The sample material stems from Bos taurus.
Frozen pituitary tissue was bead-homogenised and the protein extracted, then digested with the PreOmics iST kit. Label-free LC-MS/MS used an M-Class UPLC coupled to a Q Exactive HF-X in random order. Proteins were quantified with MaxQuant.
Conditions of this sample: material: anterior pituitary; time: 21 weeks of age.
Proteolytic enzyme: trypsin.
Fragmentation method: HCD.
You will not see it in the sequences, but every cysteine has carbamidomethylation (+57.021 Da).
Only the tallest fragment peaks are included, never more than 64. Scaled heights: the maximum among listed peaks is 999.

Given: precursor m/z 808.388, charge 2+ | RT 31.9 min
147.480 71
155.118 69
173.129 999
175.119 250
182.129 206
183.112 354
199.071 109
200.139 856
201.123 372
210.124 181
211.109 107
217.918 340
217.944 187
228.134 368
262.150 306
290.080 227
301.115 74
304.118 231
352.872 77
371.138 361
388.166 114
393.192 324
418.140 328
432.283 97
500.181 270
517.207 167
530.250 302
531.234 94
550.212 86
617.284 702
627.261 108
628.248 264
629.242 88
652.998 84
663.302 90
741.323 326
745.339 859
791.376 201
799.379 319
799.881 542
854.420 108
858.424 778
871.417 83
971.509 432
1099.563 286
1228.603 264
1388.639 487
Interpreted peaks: y1 = 175.119, a2 = 200.139, b2-H2O = 210.124, b2-NH3 = 211.109, b2 = 228.134, y2 = 262.150, int(CE) = 290.080, b3-NH3 = 371.138, b3 = 388.166, y3 = 393.192, int(CEQ) = 418.140, b4-NH3 = 500.181, b4 = 517.207, y4 = 530.250, y5 = 617.284, b5-H2O = 627.261, b6-NH3 = 741.323, y6 = 745.339, p-H2O++ = 799.379, p-NH3++ = 799.881, y7 = 858.424, y8 = 971.509, y9 = 1099.563, y10 = 1228.603, y11 = 1388.639
Possible peptides:
- QVCEQLIQSHMSR, firm
Formula: C65H110N22O22S2
Calculated mass: 1614.7606 Da
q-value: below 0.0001
Source protein: Collagen alpha-1(XIV) chain (COL14A1, E1BA17)
Location: 1631-1643
Measured neutral mass: 1614.761 Da
Order taken from the database: Q1-V2